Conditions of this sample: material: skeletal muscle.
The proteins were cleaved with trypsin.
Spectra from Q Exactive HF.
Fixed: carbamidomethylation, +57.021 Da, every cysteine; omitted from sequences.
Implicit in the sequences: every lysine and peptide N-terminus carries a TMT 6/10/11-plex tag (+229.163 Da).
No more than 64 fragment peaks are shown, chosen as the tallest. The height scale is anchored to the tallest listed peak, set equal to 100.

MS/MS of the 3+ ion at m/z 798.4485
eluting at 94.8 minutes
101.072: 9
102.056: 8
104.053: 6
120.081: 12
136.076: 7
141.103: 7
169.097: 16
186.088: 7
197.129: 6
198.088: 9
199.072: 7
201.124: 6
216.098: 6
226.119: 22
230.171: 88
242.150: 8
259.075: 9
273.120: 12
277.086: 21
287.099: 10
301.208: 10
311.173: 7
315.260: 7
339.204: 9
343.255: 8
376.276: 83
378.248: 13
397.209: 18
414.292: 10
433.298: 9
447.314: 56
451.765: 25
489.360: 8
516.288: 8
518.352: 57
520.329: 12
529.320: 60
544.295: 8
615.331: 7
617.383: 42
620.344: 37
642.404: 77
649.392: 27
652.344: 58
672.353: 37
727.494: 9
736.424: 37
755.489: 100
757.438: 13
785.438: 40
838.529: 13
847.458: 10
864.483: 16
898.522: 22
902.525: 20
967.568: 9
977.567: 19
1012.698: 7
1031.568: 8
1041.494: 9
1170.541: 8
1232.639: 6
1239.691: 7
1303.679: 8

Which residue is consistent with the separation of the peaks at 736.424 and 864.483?
It works out to 128.059, which fits glutamine (Q) (residue mass 128.059).

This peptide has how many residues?
Length: 18 residues.

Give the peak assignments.
y1 = 376.28 | y2 = 447.31 | y3 = 518.35 | y4 = 649.39 | y5 = 736.42 | y6 = 864.48 | y7 = 977.57 | b1 = 301.21 | b2 = 414.29 | b3 = 529.32 | b4 = 642.40 | b5 = 755.49 | b6 = 902.53 | b7 = 1031.57 | b9 = 1232.64 | b10 = 1303.68 | y6-17 = 847.46 | b6-64 = 838.53 | b7-64 = 967.57 | a5 = 727.49 | int(NA) = 186.09 | int(QS-18) = 198.09 | int(QS) = 216.10 | int(IQ) = 242.15 | int(M(+15.99)E-18) = 259.08 | int(SNA) = 273.12 | int(M(+15.99)E) = 277.09 | Q immonium = 101.07 | E immonium = 102.06 | M immonium = 104.05 | tag ion = 230.17

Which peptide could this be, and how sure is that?
ALDLLM(+15.99)ESNAIIQSMAAK
Estimated confidence: 0.99

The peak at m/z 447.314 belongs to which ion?
m/z 447.314 is labelled y2, which refers to the last 2 residues (AK), charge 1+.